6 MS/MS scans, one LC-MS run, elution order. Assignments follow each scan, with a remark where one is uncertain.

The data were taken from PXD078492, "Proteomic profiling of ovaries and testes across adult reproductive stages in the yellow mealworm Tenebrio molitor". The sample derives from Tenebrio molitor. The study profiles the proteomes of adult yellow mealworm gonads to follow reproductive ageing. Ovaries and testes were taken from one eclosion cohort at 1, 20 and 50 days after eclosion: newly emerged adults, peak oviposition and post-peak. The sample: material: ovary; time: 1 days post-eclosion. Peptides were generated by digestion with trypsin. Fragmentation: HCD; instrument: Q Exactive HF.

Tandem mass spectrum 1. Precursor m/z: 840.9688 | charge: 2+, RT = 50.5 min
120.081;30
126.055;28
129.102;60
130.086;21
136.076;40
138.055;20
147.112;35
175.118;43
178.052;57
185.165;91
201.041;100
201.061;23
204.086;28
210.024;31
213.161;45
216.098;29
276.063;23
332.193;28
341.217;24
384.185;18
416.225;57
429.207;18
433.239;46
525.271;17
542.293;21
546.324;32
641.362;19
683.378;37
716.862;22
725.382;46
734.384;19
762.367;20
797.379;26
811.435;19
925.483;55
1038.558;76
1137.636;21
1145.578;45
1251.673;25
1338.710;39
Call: LVQSNVLNQHLTGQK via the M+2 peak
ID confidence: 99%
Next best: nothing close
Bond coverage: 12 of 14
Fragment matches:
y1-18	129.102
y1-17	130.086
y1	147.112
a2	185.165
b2	213.161
int QS	216.098
y3	332.193
b3	341.217
int VQSN	429.207
y4	433.239
b5-17	525.271
b5	542.293
y5	546.324
b6	641.362
y6	683.378
y13-17(2+)	725.382
y7	811.435
y8	925.483
y9	1038.558
y10	1137.636
y11	1251.673
y12	1338.710

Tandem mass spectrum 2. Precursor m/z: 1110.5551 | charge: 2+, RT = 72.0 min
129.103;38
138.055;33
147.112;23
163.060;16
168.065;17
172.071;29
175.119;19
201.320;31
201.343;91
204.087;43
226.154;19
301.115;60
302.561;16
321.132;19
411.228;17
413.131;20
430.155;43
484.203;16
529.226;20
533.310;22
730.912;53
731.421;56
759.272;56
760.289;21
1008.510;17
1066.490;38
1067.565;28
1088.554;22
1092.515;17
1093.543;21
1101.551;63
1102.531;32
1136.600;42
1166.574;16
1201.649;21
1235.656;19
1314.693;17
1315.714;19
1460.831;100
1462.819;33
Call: NGEEVDDPKVKEQAFC(cam)ILK via the M+1 peak
ID confidence: 99%
Next best: nothing close
Bond coverage: 9 of 18
Fragment matches:
y1-18	129.103
y1	147.112
b2	172.071
int PK	226.154
b3	301.115
b4-17	413.131
b4	430.155
b9-17(2+)	484.203
b5	529.226
y4	533.310
y12(2+)	730.912
b7	759.272
y8	1008.510
b10-17	1066.490
prec-17(2+)	1101.551
y9	1136.600
y12	1460.831

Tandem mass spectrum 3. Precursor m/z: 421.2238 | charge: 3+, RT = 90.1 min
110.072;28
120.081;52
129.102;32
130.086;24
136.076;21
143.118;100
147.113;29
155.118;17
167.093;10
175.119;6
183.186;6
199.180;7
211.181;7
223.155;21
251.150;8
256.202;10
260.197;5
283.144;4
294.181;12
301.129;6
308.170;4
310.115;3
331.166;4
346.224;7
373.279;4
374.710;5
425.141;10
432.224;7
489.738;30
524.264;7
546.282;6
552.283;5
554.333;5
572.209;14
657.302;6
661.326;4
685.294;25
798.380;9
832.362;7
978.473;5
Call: VGLEDFH(cam)FIK
ID confidence: 65%
Next best: nothing close
Fragment matches:
immonium H	110.072
immonium F	120.081
a2	129.102
y1-17	130.086
y1	147.113
y2	260.197
y5(2+)	374.710
y6(2+)	432.224
b6	661.326

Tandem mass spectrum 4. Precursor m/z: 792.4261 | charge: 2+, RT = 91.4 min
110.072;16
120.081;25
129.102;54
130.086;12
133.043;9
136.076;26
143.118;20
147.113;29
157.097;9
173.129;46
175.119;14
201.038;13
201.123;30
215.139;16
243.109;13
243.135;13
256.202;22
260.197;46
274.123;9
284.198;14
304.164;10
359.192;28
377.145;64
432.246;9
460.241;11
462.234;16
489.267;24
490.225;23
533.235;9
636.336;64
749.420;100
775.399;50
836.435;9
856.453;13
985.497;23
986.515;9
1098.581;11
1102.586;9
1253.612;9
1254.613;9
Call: NDLFRHVQLTPDK via the M+1 peak
ID confidence: 65%
Next best: nothing close
Fragment matches:
immonium H	110.072
immonium F	120.081
y1-18	129.102
y1-17	130.086
y1	147.113
y3	359.192
y4	460.241
a4	462.234
b4	490.225

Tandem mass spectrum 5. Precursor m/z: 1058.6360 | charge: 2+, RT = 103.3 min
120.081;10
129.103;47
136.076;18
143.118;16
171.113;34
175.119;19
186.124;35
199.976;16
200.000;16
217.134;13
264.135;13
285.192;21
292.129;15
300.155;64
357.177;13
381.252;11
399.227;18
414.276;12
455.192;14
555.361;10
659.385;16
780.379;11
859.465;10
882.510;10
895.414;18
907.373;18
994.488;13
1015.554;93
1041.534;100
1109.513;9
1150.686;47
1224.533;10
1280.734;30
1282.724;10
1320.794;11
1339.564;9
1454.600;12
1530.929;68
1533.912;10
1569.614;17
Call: AVEVGKPIAVPIVQGLEGPIK via the M+2 peak
ID confidence: 90%
Next best: nothing close
Bond coverage: 7 of 20
Fragment matches:
y1-18	129.103
a2	143.118
b2	171.113
int VGK	285.192
b3	300.155
int GLEG	357.177
int PIAV	381.252
b4	399.227
y4	414.276
y11	1150.686
y13	1320.794
y15	1530.929

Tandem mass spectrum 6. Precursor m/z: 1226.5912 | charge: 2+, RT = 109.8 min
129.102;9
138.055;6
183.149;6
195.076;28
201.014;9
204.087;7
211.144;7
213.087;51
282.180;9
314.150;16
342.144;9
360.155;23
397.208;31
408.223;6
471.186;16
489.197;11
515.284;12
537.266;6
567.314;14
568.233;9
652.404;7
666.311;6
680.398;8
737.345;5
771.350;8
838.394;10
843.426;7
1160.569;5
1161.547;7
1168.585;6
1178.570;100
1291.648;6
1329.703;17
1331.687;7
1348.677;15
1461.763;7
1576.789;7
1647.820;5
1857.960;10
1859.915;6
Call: GLVLGVYSDDDC(cam)EGLELTPAAEK via the M+1 peak
ID confidence: 60%
Next best: RHGGWKSTTVAEGYIDTSMNNK - 10%
More than one sequence is compatible with the scan.
Fragment matches (first sequence):
y1-18	129.102
y5	515.284